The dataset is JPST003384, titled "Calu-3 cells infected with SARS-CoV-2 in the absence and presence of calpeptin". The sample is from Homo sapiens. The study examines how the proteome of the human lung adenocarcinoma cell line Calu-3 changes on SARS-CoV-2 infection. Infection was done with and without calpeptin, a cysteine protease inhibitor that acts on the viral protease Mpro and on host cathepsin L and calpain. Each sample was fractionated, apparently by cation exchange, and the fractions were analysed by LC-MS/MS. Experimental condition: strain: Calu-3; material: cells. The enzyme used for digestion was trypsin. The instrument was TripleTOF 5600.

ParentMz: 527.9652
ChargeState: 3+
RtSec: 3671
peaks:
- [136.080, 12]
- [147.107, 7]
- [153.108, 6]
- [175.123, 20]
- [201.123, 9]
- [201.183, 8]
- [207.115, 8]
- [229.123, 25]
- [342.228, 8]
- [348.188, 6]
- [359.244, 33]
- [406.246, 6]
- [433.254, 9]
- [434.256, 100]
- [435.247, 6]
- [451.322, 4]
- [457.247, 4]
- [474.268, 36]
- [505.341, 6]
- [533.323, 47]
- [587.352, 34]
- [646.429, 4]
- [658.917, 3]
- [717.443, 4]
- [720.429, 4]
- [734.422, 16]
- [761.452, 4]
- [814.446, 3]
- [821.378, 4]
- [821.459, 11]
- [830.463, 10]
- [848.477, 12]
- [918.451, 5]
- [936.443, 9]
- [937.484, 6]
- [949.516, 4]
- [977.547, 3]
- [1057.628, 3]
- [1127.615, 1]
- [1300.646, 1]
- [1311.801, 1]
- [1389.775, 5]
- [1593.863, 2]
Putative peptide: (itraq8)-EVLDSFLDLAR - 99%
Mods: an iTRAQ 8-plex tag on the N-terminus
Elemental formula: C64[13C]7H116N17[15N]O22
Share of listed intensity explained: 65%
Bonds covered: 7 of 10
Source protein: Neutral amino acid transporter B(0) (SLC1A5, Q15758)
Organism: Homo sapiens
Order not shown by the fragments: L3-D4, L9-R11
Peak assignments: 434.256 b1, 533.323 b2, 474.268 y4, 587.352 y5, 359.244 y3, 229.123 y4-17^2+, 734.422 y6, 848.477 b5, 821.459 y7, 830.463 b5-18, 1389.775 b10-18, 457.247 y4-17